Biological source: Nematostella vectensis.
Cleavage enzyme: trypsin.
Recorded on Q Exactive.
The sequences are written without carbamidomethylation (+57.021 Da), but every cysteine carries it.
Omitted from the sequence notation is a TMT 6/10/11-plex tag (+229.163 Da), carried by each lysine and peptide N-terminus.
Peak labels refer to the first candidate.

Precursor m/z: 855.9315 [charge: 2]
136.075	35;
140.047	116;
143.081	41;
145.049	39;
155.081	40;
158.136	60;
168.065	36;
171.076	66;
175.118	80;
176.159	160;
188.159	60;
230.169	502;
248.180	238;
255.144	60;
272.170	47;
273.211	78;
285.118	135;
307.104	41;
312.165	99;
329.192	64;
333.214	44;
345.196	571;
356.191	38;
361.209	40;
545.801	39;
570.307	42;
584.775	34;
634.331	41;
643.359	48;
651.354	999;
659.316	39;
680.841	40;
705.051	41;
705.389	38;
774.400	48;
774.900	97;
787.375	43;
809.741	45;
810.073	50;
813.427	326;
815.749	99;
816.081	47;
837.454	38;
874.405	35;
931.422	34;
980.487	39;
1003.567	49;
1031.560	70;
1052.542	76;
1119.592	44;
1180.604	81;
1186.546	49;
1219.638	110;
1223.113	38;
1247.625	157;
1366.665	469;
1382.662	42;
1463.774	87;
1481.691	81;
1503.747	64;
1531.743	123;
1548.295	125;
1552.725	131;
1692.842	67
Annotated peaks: y1 +R at 175.118; y2 +P at 272.170; y3 +G at 329.192; y9 at 837.454; y12 +GAS at 1052.542; y13 +Q at 1180.604; y15 +GE at 1366.665; b1 +N[Deamidated] at 345.196; b4 +GEQ at 659.316; b6 +GA at 787.375; b7 +S at 874.405; b8 +G at 931.422; b11 +PTG at 1186.546; b13 +PV at 1382.662; y2-NH3 at 255.144; y3-NH3 at 312.165; tag ion at 230.169
Peptide: N[Deamidated]GEQGASGPTGPVGPR, secure
PTMs: deamidation on N1 | Elemental formula: C68[13C]4H116N21[15N]O26 | Theoretical neutral mass: 1709.8536 Da | Intensity explained: 34% | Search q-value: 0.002 | Source protein: Uncharacterized protein (NEMVEDRAFT_v1g204742, A7S046) | Location: 789-804 | Species: Nematostella vectensis | Stretches of unproven order: G2-E3, G5-A6, P9-G11, P12-V13